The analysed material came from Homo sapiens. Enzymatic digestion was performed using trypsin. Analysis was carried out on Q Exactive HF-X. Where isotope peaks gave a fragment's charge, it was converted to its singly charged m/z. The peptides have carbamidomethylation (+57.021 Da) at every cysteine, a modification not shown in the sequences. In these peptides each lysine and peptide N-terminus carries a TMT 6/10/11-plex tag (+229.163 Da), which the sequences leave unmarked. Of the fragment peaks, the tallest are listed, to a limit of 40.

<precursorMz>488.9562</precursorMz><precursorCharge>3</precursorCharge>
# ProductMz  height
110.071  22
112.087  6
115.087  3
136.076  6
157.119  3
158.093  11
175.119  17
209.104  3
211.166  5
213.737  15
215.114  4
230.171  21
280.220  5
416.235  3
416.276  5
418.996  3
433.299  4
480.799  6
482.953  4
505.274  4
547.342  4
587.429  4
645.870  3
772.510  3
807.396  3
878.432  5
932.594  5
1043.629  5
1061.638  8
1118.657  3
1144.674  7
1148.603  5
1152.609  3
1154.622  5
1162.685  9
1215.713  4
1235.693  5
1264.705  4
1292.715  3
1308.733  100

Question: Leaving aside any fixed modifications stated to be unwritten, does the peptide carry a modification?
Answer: Negative.

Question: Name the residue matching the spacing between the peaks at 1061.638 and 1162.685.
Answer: Spacing 101.047 -> threonine (T), residue mass 101.048.

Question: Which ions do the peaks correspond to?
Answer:
175.12: y_1+ +R
505.27: y_5+
807.40: y_8+ +NST
878.43: y_9+ +A
587.43: b_1+ +K
772.51: b_3+ +AN
480.80: b_5++ +ST
1061.64: b_6+ +T
1162.69: b_7+ +T
645.87: b_9++ +AG
158.09: y_1-NH3+
215.11: y_2-NH3+
1043.63: b_6-H2O+
1144.67: b_7-H2O+
1215.71: b_8-H2O+
482.95: p-H2O+++
112.09: R-NH3 immonium
230.17: tag ion

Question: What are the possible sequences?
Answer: KANSTTTAGR, very high

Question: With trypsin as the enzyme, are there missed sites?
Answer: 1, namely after K1.

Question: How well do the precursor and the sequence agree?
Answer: The error is +0.4 ppm, given a calculated m/z of 488.9560.

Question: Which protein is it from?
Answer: Bromodomain-containing protein 3 (BRD3, Q15059), residues 539 to 548.

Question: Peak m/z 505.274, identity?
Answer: m/z 505.274 is assigned as y_5+, that is, the last 5 residues (TTAGR), charge 1+.